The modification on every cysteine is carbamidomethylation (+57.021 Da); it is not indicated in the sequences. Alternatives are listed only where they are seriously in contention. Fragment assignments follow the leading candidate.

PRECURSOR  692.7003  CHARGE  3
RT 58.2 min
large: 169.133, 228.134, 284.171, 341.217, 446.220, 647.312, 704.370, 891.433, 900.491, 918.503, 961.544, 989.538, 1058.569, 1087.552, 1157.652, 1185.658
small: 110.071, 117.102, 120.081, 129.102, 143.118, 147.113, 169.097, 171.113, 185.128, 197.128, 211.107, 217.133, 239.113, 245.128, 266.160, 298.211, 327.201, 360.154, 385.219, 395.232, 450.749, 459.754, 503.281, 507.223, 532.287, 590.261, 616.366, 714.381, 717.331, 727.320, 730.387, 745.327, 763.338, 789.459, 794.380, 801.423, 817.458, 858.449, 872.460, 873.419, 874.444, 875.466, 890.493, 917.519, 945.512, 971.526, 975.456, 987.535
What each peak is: 147.113 -> y1 +K, 284.171 -> y2 +H, 385.219 -> y3 +T, 532.287 -> y4 +F, 647.312 -> y5 +D, 794.380 -> y6 +F, 891.433 -> y7 +P, 446.220 -> y7(2+), 1087.552 -> y9 +PV, 171.113 -> b2 +VA, 704.370 -> b6, 817.458 -> b7 +I, 918.503 -> b8 +T, 459.754 -> b8(2+), 989.538 -> b9 +A, 1185.658 -> b11 +PV, 129.102 -> y1-18, 266.160 -> y2-18, 873.419 -> y7-18, 900.491 -> b8-18, 450.749 -> b8-18(2+), 971.526 -> b9-18, 143.118 -> a2, 789.459 -> a7, 961.544 -> a9, 169.097 -> int(AP), 169.133 -> int(PV-28), 197.128 -> int(PV), 217.133 -> int(PF-28), 239.113 -> int(TH), 245.128 -> int(PF), 360.154 -> int(PFD), 507.223 -> int(PFDF), 745.327 -> int(PFDFTH), 110.071 -> immonium H, 120.081 -> immonium F
Sequence: VAFRETITAPVPFDFTHK, probability 99%
Modifications: none
Theoretical neutral mass: 2075.0840 Da
Intensity explained: 65%
Backbone bonds with an ion: 12 of 17
From protein: Elongation factor G, mitochondrial (GFM1, Q96RP9)
Stretches of unproven order: V1-A2, F3-T6, P10-V11

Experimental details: Material from Homo sapiens was analysed. For digestion, trypsin was used. How were the ions fragmented? By HCD.